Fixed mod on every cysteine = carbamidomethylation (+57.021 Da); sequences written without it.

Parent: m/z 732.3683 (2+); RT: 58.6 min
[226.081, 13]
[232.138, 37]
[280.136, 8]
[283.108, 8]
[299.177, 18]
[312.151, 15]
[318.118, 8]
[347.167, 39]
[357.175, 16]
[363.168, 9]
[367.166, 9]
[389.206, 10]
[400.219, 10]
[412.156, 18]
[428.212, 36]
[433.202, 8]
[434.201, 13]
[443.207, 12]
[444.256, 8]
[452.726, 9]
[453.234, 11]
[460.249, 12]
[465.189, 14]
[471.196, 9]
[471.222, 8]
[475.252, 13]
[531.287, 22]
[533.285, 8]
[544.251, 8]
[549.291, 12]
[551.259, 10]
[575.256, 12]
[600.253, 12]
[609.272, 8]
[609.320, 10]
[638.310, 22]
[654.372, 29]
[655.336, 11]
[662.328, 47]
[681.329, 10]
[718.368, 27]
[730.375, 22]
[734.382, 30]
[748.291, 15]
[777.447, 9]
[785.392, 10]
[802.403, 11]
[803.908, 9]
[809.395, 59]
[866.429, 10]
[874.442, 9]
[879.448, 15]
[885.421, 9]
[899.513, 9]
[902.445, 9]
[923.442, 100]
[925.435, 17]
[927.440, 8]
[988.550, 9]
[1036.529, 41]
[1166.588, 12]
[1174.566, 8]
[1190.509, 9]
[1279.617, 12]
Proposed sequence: ALNELNFMALN[+0.9840]GR (99%)
Precursor mass error: -1.2 ppm; Intensity explained: 47%; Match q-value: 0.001; Measured neutral mass: 1462.722 Da; Order not fixed by the main ion series: A1-L2, G12-R13
Ion assignments:
| m/z | ion |
|---|---|
| 232.138 | y2 |
| 347.167 | y3 |
| 460.249 | y4 |
| 531.287 | y5 |
| 662.328 | y6 |
| 809.395 | y7 |
| 923.442 | y8 |
| 1036.529 | y9 |
| 1279.617 | y11 |
| 299.177 | b3 |
| 428.212 | b4 |
| 655.336 | b6 |
| 802.403 | b7 |
| 638.310 | b6-NH3 |
| 785.392 | b7-NH3 |
| 400.219 | a4 |
| 357.175 | LNE internal |

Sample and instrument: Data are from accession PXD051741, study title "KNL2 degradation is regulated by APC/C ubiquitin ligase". This one is from Arabidopsis thaliana. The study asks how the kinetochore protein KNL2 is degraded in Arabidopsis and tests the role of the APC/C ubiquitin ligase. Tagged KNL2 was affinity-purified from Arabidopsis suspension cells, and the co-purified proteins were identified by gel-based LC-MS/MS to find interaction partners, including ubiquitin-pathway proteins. Sample details: extract: IgG bead affinity purification, in-gel tryptic digest. Digestion of the proteins employed trypsin. Instrument | maXis.